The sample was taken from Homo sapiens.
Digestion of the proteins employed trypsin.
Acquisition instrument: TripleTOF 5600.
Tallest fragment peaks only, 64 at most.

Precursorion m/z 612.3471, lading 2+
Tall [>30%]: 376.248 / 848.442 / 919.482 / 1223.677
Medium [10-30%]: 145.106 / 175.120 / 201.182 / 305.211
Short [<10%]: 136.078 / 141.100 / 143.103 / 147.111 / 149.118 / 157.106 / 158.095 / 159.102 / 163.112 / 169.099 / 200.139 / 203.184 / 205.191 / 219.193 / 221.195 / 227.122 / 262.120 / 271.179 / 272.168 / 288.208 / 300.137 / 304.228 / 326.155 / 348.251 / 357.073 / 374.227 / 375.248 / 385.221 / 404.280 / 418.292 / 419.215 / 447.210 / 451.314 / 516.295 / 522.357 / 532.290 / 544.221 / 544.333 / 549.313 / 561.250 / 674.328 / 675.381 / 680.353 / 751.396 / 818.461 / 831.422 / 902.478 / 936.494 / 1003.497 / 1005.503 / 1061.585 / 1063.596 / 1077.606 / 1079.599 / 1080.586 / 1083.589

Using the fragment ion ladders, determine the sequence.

The precursor sits at m/z 612.3471 with charge 2+, so the neutral mass is 1222.680 Da.

y-ion ladder, read starting at the C-terminus, from H2O plus a proton (19.018):
y1 175.120: +156.102 = R
y2 288.208: +113.088 = L/I
y4 549.313: +261.105 = perhaps F + N (order unknown)
y5 680.353: +131.040 = M
y6 751.396: +71.043 = A
y7 848.442: +97.046 = P
Difference between MH+ and the last y ion: 375.24 = A with the terminal +304.21

b ions read from the N-terminal end; the starting point is a proton (1.007):
b1 376.248: +375.241 = A with the terminal +304.21
b3 544.333: +168.085 = perhaps A + P (order unknown)
b4 675.381: +131.048 = M
b6 936.494: +261.113 = perhaps F + N (order unknown)
Delta mass, final b ion to full peptide (MH+ minus water): 269.18 = perhaps L/I + R (order unknown)

These steps get as far as (+304.21)-APAM<261.113>LR, leaving the gaps open. L is written for L/I.

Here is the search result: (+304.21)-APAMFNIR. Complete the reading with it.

- FN: calculated 261.111, observed 261.113
Total: 1222.680 Da calculated, 1222.680 Da from the precursor.

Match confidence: 99%
Ions assigned: y(1)-NH3 = 158.095, int PA = 169.099, y(1) = 175.120, int FN = 262.120, y(2)-NH3 = 271.179, y(2) = 288.208, int PAM = 300.137, intact tag = 305.211, a(1) = 348.251, b(1) = 376.248, y(3)-NH3 = 385.221, y(4)-NH3 = 532.290, b(3) = 544.333, y(4) = 549.313, int PAMFN = 561.250, int PAMFNI = 674.328, b(4) = 675.381, y(5) = 680.353, y(6) = 751.396, y(7)-NH3 = 831.422, y(7) = 848.442, b(6)-NH3 = 919.482, b(6) = 936.494